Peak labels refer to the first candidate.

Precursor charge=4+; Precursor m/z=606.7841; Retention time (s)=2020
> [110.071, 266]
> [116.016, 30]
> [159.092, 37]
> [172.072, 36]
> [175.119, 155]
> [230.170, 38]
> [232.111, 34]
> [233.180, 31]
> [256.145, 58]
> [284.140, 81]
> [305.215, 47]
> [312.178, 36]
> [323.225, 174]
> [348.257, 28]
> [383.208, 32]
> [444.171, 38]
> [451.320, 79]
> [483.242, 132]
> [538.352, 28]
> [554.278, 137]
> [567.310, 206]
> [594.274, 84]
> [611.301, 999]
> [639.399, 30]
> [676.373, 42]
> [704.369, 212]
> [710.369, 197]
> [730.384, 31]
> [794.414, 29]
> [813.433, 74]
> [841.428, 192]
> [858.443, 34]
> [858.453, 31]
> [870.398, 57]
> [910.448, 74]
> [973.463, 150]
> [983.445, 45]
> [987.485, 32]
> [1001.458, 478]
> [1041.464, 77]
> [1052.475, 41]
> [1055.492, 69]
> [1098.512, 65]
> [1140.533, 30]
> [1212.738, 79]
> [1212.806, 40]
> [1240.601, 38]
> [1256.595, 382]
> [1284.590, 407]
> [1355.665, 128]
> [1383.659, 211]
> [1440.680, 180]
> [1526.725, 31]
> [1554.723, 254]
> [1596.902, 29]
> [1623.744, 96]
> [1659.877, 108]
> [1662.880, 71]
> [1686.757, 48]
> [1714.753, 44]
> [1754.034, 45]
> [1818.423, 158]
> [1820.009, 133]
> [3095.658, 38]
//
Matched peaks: 175.119 [y1+ +R]; 312.178 [y2+ +H]; 483.242 [y4+ +GN]; 554.278 [y5+ +A]; 611.301 [y6+ +G]; 710.369 [y7+ +V]; 870.398 [y8+ +C(cam)]; 1041.464 [y10+ +GN]; 1140.533 [y11+ +V]; 567.310 [b2+ +(tmtpro)-FD]; 704.369 [b3+ +H]; 841.428 [b4+ +H]; 1001.458 [b5+ +C(cam)]; 1098.512 [b6+ +P]; 1284.590 [b7+ +W]; 1383.659 [b8+ +V]; 1440.680 [b9+ +G]; 1554.723 [b10+ +N]; 1714.753 [b11+ +C(cam)]; 594.274 [y6-NH3+]; 983.445 [b5-H2O+]; 676.373 [a3+]; 813.433 [a4+]; 973.463 [a5+]; 1256.595 [a7+]; 1355.665 [a8+]; 1526.725 [a10+]; 1686.757 [a11+]; 172.072 [internal GN]; 256.145 [internal PW-CO]; 284.140 [internal PW]; 383.208 [internal PWV]; 444.171 [internal C(cam)PW]; 110.071 [immonium H]; 159.092 [immonium W]; 305.215 [cleaved tag]
First choice: (tmtpro)-FDHHC(cam)PWVGNC(cam)VGAGNHR
Confidence: 99%
Calculated monoisotopic mass: 2423.1085 Da; Precursor mass error: -0.5 ppm; Explained intensity: 77%; Protein: Palmitoyltransferase ZDHHC17 (Zdhhc17, E9PTT0); Protein positions: 453-470; Observed mass: 2423.107 Da; Order taken from the database: F1-D2, G15-N16

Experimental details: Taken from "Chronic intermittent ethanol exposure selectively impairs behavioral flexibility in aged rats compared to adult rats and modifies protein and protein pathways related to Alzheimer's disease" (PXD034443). The material is from Rattus norvegicus. Sample conditions: material: hippocampus; time: aged (70 weeks old at start); tmt mix: ethanol gavage and water gavage rats; fraction: 4. Proteins were digested with trypsin. What were the spectra measured on? Q Exactive HF.